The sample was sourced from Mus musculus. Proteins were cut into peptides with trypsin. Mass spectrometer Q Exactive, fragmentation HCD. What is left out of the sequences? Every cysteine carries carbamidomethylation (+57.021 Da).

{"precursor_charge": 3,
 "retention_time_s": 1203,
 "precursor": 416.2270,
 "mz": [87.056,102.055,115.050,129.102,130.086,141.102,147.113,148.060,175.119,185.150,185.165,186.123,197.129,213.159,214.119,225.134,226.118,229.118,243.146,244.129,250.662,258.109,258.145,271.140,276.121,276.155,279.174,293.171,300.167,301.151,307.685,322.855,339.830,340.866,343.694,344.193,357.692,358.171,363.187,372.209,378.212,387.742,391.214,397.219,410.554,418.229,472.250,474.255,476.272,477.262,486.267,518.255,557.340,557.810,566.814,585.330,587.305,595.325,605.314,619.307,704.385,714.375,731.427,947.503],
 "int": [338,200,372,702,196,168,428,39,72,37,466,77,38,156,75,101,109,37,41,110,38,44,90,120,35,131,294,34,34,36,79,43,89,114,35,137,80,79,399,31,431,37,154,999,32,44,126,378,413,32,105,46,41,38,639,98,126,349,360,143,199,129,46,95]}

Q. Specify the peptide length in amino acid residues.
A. 10 residues.

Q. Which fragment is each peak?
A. 147.113 y(1) +K; 276.155 y(2) +E; 363.187 y(3) +S; 476.272 y(4) +I; 605.314 y(5) +E; 704.385 y(6) +V; 947.503 y(8) +DK; 474.255 y(8) 2+; 595.325 y(9) 2+ +K[GG]; 397.219 y(9) 3+; 300.167 b(2) +GK[GG]; 486.267 b(8) 2+; 129.102 y(1)-H2O; 130.086 y(1)-NH3; 258.145 y(2)-H2O; 587.305 y(5)-H2O; 410.554 parent-NH3 3+; 102.055 imm E

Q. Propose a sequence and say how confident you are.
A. GK[GG]DKVEISEK
Estimated probability: 0.95